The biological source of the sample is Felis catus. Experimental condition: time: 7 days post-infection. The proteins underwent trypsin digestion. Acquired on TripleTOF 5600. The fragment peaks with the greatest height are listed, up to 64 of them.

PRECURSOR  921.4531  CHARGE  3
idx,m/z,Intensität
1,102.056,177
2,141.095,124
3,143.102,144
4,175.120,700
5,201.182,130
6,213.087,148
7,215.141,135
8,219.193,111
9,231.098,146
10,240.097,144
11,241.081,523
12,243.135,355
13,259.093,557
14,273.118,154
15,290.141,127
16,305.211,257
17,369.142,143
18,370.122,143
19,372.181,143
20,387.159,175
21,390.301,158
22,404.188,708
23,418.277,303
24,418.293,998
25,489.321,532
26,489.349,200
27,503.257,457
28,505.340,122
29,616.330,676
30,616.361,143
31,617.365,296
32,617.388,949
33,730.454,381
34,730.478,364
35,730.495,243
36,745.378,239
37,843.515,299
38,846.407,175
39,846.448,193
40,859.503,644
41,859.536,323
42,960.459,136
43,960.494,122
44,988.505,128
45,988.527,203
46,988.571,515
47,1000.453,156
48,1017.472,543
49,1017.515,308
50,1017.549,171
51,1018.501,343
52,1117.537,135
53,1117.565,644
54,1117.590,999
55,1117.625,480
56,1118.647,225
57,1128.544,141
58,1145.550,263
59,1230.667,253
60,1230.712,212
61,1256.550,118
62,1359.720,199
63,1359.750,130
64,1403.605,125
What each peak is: 175.120 is y1, 290.141 is y2, 404.188 is y3, 503.257 is y4, 616.330 is y5, 745.378 is y6, 846.448 is y7, 960.459 is y8, 1017.515 is y9, 1145.550 is y10, 1403.605 is y12, 418.293 is b1, 489.321 is b2, 617.388 is b3, 730.478 is b4, 859.503 is b5, 988.571 is b6, 1117.590 is b7, 1230.667 is b8, 1359.720 is b9, 273.118 is y2-NH3, 387.159 is y3-NH3, 1000.453 is y9-NH3, 1128.544 is y10-NH3, 390.301 is a1, 241.081 is internal-EE-H2O, 259.093 is internal-EE, 102.056 is imm E, 305.211 is cleaved tag
Rank 1: (itraq8)-IAQLEEELEEEQGNTELVNDR
Probability: 0.99
Lower-ranked matches: nothing close
PTMs: an iTRAQ 8-plex tag on the N-terminus | Calculated monoisotopic mass: 2761.3561 Da | Precursor mass error: -6.7 ppm | Intensity explained: 60% | Cleavages seen: 19 of 20